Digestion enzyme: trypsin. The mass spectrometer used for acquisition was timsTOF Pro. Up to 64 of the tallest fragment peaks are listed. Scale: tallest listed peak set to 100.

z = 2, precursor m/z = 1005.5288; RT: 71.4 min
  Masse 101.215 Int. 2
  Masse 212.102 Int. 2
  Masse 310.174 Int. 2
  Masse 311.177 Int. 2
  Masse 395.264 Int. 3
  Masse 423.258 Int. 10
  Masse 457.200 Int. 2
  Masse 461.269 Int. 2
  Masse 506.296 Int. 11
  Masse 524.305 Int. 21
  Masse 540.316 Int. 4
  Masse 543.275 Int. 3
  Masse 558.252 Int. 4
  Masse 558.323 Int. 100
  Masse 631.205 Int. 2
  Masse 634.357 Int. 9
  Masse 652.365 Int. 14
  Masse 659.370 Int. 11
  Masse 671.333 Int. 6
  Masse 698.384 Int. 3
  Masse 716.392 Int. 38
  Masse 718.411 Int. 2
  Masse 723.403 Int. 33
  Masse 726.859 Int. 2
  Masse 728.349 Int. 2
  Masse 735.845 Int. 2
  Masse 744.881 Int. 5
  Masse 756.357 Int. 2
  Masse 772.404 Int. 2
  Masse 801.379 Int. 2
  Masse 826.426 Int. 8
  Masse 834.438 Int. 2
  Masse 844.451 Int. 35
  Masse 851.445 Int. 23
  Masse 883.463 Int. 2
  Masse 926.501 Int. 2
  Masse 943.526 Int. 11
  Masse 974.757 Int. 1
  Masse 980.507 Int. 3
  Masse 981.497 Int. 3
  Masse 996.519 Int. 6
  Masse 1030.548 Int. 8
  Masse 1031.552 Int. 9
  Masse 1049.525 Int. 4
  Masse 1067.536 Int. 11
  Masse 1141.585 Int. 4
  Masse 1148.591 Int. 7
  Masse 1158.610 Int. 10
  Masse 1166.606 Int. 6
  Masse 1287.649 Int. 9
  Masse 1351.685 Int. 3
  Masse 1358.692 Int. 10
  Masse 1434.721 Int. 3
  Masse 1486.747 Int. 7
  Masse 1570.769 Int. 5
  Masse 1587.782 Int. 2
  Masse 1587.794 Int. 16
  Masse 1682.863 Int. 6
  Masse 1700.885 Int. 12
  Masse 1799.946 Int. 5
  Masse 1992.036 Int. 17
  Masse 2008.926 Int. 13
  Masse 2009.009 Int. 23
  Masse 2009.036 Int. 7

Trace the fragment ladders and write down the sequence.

For the precursor at m/z 1005.5288 in charge state 2+, the neutral mass is 2009.043 Da.

From a start of water plus a proton (19.018), the y ions read from the C-terminal end:
y ion 461.269: +442.251 = an open gap
y ion 558.323: +97.054 = P
y ion 659.370: +101.047 = T
y ion 716.392: +57.022 = G
y ion 844.451: +128.059 = Q
y ion 943.526: +99.075 = V
y ion 1030.548: +87.022 = S
y ion 1158.610: +128.062 = Q
y ion 1287.649: +129.039 = E
y ion 1358.692: +71.043 = A
y ion 1486.747: +128.055 = Q
y ion 1587.794: +101.047 = T
y ion 1700.885: +113.091 = L/I
y ion 1799.946: +99.061 = V
MH+ - last y ion: 210.10 = an open gap

Series: b; read from: N-terminus; start: a proton (1.007):
b ion 310.174: +309.167 = an open gap
b ion 423.258: +113.084 = L/I
b ion 524.305: +101.047 = T
b ion 652.365: +128.060 = Q
b ion 723.403: +71.038 = A
b ion 980.507: +257.104 = a gap that may be A + W, or E + Q (this step gives no order)
b ion 1067.536: +87.029 = S
b ion 1166.606: +99.070 = V
b ion 1351.685: +185.079 = a gap that may be A + N, or G + Q (this step gives no order)

Together the steps give <gap 210.10>VLTQAEQSVQGTP<gap 442.251>, with each open stretch written as its mass. Leu and Ile weigh the same, so both are written L.

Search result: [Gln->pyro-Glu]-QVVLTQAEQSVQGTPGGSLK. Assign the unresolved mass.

[Gln->pyro-Glu]-QV weighs 210.100, for the gap of 210.10.
GGSLK weighs 442.254, for the gap of 442.251.
The peptide's calculated mass is 2009.043 Da.

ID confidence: high
Matched peaks:
212.102: int. PGG
310.174: b3
395.264: a4
423.258: b4
457.200: int. QAEQ
461.269: y5
506.296: b5-H2O
524.305: b5
540.316: y6-H2O
558.323: y6
634.357: b6-H2O
652.365: b6
659.370: y7
671.333: y14-NH3++
698.384: y8-H2O
716.392: y8
723.403: b7
834.438: b8-H2O
844.451: y9
926.501: y10-NH3
943.526: y10
980.507: b9
996.519: prec-H2O++
1030.548: y11
1031.552: y11 13C
1049.525: b10-H2O
1067.536: b10
1141.585: y12-NH3
1148.591: b11-H2O
1158.610: y12
1166.606: b11
1287.649: y13
1351.685: b13
1358.692: y14
1434.721: b14-H2O
1486.747: y15
1570.769: y16-NH3
1587.794: y16
1682.863: y17-H2O
1700.885: y17
1799.946: y18